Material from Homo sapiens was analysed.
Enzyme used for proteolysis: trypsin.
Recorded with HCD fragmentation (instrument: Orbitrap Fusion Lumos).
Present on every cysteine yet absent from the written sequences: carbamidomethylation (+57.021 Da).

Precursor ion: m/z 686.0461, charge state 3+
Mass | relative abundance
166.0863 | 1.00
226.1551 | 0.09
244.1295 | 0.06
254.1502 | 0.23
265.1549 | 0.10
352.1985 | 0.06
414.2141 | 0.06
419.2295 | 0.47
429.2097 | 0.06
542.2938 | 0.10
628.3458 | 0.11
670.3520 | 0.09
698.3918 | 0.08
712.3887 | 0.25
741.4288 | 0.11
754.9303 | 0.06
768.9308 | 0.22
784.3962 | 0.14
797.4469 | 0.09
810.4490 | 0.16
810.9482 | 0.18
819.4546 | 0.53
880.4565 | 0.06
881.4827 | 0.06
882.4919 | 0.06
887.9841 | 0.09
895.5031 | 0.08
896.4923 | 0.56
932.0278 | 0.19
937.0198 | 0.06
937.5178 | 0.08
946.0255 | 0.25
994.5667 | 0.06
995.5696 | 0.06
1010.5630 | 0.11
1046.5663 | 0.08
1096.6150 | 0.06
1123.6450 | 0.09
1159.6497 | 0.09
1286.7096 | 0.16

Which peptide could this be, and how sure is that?
DKNALQNIILYHLTPGVF [0.99]

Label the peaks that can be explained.
y1 (166.0863), b2 (244.1295), PGV internal (254.1502), y2 (265.1549), HLT internal (352.1985), LYH internal (414.2141), y4 (419.2295), b4 (429.2097), b5 (542.2938), b6 (670.3520), b12++ (712.3887), b13++ (768.9308), b7 (784.3962), b14-H2O++ (810.4490), b14-NH3++ (810.9482), b14++ (819.4546), b8-NH3 (880.4565), b16-NH3++ (887.9841), b16++ (896.4923), b17-H2O++ (937.0198), b17-NH3++ (937.5178), b17++ (946.0255), b9 (1010.5630), y9 (1046.5663), b10 (1123.6450), y10 (1159.6497), b11 (1286.7096)

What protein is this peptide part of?
Periostin (POSTN, Q15063), residues 555 to 572.